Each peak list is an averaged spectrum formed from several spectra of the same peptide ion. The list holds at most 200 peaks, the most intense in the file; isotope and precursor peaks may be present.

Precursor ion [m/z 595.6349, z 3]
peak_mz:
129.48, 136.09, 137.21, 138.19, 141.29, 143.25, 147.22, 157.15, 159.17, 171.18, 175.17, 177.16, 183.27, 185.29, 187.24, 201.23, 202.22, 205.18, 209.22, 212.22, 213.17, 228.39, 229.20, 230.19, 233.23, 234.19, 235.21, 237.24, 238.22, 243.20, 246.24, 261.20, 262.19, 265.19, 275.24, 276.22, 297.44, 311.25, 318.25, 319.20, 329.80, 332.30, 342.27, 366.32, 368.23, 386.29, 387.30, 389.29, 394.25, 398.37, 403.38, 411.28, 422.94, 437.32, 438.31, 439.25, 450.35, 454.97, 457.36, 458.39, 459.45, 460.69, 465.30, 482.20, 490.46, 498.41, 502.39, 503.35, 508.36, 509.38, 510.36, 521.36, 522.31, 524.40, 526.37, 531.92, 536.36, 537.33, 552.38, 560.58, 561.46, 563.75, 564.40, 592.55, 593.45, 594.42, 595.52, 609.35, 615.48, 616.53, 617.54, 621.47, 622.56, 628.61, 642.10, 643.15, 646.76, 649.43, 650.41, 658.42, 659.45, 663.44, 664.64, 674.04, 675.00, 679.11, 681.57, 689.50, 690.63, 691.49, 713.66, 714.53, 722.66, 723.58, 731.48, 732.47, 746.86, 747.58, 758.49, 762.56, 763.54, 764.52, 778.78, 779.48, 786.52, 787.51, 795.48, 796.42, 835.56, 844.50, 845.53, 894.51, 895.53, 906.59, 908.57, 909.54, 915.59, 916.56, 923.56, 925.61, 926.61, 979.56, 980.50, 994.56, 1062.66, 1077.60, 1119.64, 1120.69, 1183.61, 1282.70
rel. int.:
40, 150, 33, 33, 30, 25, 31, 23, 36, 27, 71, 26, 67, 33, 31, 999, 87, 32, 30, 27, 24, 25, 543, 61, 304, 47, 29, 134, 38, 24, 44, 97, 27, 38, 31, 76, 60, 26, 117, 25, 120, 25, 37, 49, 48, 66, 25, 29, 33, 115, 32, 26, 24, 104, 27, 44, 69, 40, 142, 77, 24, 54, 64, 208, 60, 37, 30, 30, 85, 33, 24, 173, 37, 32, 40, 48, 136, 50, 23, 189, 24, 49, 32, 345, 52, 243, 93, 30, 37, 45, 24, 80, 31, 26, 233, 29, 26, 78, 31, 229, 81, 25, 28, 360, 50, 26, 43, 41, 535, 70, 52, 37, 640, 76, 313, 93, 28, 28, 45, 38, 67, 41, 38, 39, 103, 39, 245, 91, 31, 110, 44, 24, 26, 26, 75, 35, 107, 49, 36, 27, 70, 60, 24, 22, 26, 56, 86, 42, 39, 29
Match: DLLPYGFAIHHAGM[+15.9949]AR
Confidence: almost certain, 99%
Mods: oxidation on M14; Molecular formula: C81H121N23O21S; Bonds covered: 12 of 15
Interpreted peaks: 201.23 a2 | 722.66 y13^2 | 229.20 b2 | 674.04 y12^2 | 592.55 y11^2 | 795.48 y7 | 658.42 y6 | 482.20 y13^3 | 521.36 y5 | 136.09 immonium Y | 329.80 y6^2 | 398.37 y7^2 | 261.20 y5^2 | 796.42 y7+i | 908.57 y8 | 175.17 y1 | 450.35 y4 | 979.56 y9 | 246.24 y2 | 1183.61 y11 | 342.27 b3 | 522.31 y5+i | 909.54 y8+i | 980.50 y9+i

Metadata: The sample derives from Zea mays. Fragmented by HCD. Low-resolution MS/MS; allow 0.5 m/z on fragment masses.